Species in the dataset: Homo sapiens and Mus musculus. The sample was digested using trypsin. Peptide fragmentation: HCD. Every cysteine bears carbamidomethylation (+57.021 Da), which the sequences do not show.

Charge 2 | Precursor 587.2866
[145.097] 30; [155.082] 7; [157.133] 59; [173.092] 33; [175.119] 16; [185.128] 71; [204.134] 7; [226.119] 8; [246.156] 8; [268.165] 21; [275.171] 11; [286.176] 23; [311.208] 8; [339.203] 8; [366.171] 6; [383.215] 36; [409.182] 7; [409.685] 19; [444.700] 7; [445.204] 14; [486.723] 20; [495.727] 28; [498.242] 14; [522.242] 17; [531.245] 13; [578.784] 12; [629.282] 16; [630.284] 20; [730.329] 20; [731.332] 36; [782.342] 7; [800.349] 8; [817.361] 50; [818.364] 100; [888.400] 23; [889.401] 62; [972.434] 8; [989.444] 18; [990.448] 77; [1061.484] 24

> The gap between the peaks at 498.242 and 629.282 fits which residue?
Observed difference: 131.040. Matching residue: methionine (M). Residue mass: 131.040.

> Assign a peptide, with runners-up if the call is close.
* LATASTMDHAR (prob. 99%)

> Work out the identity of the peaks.
int(AT-CO): 145.097
int(AT-H2O): 155.082
a2: 157.133
int(AT): 173.092
y1: 175.119
b2: 185.128
y2: 246.156
b3-H2O: 268.165
b3: 286.176
b4-H2O: 339.203
y3: 383.215
y7++: 409.182
y8++: 444.700
y4: 498.242
y5: 629.282
y6: 730.329
y7: 817.361
y8: 888.400
y9: 989.444

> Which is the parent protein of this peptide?
Myelin basic protein (MBP, P02686, Homo sapiens), residues 149 to 159; the same sequence is also encoded elsewhere (other genes: 1).

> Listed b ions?
b2 and b3.

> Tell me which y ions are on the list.
y1, y2, y3, y4, y5, y6, y7, y8 and y9.

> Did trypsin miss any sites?
The peptide contains none.